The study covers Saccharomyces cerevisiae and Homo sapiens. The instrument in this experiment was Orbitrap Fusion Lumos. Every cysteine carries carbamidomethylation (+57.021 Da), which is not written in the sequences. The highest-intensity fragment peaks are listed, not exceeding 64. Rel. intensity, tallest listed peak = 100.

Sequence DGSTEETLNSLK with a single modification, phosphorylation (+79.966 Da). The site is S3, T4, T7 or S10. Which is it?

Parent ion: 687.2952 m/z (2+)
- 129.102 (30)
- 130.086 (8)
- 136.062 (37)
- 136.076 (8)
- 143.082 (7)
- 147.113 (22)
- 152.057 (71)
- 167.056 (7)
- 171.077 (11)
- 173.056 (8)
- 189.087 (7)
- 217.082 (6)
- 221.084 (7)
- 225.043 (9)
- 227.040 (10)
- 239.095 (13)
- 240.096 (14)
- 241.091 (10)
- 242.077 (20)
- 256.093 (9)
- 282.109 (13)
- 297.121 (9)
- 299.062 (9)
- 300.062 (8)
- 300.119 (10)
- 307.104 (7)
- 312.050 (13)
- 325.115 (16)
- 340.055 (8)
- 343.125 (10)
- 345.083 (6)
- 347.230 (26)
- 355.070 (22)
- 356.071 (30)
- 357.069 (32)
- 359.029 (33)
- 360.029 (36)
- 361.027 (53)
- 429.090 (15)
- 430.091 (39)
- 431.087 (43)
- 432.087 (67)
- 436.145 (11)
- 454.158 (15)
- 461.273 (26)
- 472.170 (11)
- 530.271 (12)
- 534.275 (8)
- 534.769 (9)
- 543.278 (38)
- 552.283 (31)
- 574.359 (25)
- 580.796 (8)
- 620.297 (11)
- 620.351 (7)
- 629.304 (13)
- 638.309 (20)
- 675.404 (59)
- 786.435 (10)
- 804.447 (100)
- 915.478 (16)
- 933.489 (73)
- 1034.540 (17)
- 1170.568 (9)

Site = S3; peptide = DGS[Phospho]TEETLNSLK. With the modification on S3 there is a fit to b3 at 340.055 and y9 at 1034.540; with it on T4 there is not. A fit to y6 at 675.404, y7 at 804.447 and y8 at 933.489 is obtained with S3 and not with T7. The ion evidence from y6 at 675.404, y7 at 804.447 and y8 at 933.489 matches a modified S3 and not a modification on S10.

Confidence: almost certain
Marked peaks: y1 147.11 | y3 347.23 | y4 461.27 | y5 574.36 | y6 675.40 | y7 804.45 | y8 933.49 | y9 1034.54 | b2 173.06 | b3 340.06 | y1-H2O 129.10 | y1-NH3 130.09 | y7-H2O 786.44 | y8-H2O 915.48 | y10-H3PO4^2+ 552.28 | y11-H3PO4^2+ 580.80 | b3-H3PO4 242.08 | b4-H3PO4 343.13 | b5-H3PO4 472.17 | prec-H3PO4^2+ 638.31